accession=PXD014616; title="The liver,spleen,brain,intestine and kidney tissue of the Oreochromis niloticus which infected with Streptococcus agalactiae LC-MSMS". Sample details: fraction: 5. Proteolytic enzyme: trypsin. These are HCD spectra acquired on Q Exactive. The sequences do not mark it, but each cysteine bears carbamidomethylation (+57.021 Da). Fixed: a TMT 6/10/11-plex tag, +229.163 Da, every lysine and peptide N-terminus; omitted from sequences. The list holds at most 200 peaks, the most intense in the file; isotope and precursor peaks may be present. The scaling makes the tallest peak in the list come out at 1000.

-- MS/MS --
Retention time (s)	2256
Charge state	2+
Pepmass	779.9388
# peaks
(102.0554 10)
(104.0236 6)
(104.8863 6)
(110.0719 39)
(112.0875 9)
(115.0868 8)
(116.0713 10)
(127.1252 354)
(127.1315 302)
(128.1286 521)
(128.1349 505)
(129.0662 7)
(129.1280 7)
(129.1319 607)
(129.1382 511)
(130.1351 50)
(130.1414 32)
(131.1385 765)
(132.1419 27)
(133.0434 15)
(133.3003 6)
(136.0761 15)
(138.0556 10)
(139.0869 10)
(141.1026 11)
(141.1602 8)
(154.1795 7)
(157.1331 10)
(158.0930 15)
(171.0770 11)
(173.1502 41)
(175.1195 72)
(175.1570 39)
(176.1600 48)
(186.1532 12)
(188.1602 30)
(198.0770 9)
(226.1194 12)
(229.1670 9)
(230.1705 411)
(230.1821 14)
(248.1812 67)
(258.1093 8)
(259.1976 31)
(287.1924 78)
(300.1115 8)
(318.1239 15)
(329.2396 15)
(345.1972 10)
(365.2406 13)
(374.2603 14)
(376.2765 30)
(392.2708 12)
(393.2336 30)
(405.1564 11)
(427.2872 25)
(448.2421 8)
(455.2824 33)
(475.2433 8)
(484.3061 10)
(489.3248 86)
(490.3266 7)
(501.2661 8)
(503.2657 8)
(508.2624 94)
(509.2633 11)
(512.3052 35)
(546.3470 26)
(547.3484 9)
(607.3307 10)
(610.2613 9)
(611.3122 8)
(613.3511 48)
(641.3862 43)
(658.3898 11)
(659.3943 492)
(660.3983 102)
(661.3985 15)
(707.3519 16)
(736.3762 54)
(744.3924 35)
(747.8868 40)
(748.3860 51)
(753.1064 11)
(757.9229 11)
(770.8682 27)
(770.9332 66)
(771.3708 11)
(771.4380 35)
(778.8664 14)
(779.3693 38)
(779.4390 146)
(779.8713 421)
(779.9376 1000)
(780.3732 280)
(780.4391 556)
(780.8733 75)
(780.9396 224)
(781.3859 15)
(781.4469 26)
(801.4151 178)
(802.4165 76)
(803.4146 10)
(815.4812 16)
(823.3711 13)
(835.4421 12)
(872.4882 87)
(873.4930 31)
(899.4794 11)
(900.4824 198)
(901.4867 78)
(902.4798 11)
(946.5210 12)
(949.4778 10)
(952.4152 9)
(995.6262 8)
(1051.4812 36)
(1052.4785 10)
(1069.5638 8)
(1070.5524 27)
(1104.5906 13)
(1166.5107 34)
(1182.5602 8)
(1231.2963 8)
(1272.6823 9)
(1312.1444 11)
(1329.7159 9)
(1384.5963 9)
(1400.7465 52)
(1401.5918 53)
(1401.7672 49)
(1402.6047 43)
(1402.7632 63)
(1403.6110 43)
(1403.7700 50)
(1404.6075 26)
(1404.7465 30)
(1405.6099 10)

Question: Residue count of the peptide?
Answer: Number of residues: 12.

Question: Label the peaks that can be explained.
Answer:
ion	m/z
y1	376.2765
y2	489.3248
y3	546.3470
y4	659.3943
y6	815.4812
y7	946.5210
y9	1104.5906
y11	1272.6823
b1	287.1924
b3	455.2824
b4	512.3052
b5	613.3511
b6	744.3924
b7	801.4151
b8	900.4824
b10	1070.5524
y4-H2O	641.3862
a1	259.1976
a3	427.2872
a4	484.3061
a8	872.4882
p-H2O^2	770.9332
p^2	779.9376
int. AG	129.0662
int. P[+15.9949]G	171.0770
int. PAG	226.1194
cleaved tag	230.1705
tag reporter	127.1252
tag reporter	127.1315
tag reporter	128.1286
tag reporter	128.1349
tag reporter	129.1280
tag reporter	129.1319
tag reporter	129.1382
tag reporter	130.1351
tag reporter	130.1414
tag reporter	131.1385
tag reporter iso1	132.1419
y2 iso1	490.3266
y3 iso1	547.3484
y4 iso1	660.3983
y4 iso2	661.3985
p-H2O^2 iso1	771.4380
p^2 iso1	780.4391
p^2 iso2	780.9396
p^2 iso3	781.4469
b7 iso1	802.4165
b7 iso2	803.4146
a8 iso1	873.4930
b8 iso1	901.4867

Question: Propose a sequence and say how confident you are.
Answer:
- GPAGTMGVP[+15.9949]GP[+15.9949]K: 0.90